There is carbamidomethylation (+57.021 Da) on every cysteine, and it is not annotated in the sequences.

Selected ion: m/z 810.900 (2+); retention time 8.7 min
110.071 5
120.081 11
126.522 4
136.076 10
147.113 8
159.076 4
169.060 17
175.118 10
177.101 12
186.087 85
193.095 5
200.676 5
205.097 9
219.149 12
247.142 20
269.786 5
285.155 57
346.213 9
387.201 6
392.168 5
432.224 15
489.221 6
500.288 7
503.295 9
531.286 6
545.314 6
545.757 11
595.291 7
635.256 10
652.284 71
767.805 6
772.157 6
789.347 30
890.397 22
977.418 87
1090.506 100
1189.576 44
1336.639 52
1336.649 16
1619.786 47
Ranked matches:
1. GQVFVLSTHPYGCR (prob. 99%)
Mods: only the fixed ones; Monoisotopic mass: 1619.7878 Da; Matched intensity: 79%; Order not fixed by the main ion series: G1-Q2, P10-Y11, G12-C13
Interpreted peaks:
m/z 1090.506: y9
m/z 977.418: y8
m/z 186.087: b2
m/z 652.284: y5
m/z 285.155: b3
m/z 1189.576: y10
m/z 789.347: y6
m/z 890.397: y7
m/z 247.142: int VF
m/z 169.060: b2-NH3
m/z 1336.649: y11
m/z 432.224: b4
m/z 219.149: int VF-CO
m/z 120.081: immonium F
m/z 545.757: y9^2
m/z 136.076: immonium Y
m/z 635.256: y5-NH3
m/z 175.118: y1
m/z 503.295: a5
m/z 346.213: int VFV
m/z 595.291: y10^2
m/z 489.221: y8^2
m/z 531.286: b5
m/z 392.168: y3
m/z 110.071: immonium H

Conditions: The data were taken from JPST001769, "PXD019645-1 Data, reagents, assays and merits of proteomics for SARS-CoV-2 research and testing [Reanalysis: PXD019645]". Proteolysis: trypsin. For these measurements the instrument was Orbitrap Fusion Lumos.